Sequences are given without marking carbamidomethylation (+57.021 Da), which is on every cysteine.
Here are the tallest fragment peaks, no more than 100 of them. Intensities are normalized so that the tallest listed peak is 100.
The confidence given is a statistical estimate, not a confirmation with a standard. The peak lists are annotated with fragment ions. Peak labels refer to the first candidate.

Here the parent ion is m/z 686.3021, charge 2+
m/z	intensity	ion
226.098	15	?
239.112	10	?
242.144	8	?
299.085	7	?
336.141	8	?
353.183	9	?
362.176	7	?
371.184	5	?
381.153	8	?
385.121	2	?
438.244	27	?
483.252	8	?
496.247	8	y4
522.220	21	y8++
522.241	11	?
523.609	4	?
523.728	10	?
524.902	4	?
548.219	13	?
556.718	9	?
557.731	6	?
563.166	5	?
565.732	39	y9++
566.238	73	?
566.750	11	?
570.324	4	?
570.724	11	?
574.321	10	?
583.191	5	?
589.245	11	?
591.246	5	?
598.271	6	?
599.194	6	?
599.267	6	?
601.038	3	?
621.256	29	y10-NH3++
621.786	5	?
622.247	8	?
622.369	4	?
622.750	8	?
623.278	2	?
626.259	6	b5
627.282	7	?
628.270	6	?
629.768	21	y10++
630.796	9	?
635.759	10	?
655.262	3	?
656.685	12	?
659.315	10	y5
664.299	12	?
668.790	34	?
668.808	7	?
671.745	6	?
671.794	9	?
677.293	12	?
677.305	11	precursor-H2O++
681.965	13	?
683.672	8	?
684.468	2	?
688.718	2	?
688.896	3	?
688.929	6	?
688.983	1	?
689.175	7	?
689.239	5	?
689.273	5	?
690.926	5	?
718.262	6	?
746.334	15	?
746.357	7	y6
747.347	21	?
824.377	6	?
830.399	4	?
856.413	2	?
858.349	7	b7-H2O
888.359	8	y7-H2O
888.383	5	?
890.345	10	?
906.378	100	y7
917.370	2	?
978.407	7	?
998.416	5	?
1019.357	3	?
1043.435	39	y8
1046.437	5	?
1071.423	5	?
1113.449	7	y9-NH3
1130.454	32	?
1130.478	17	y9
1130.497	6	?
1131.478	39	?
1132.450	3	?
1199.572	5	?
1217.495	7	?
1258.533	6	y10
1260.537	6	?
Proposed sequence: IQSHCSYTYGR
Confidence in the match: 99%
Could also be: none
PTMs: only the fixed ones
Intensity explained: 31%
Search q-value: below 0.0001
Source protein: Unconventional myosin-IXb (MYO9B, Q13459)
Residues the ladder does not order: T8-R11

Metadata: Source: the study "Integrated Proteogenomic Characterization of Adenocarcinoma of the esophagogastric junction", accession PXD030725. The sample was taken from Homo sapiens. Sample details: material: esophagogastric junction tissue. Proteins were proteolysed with trypsin. Analysis was carried out on autoflex.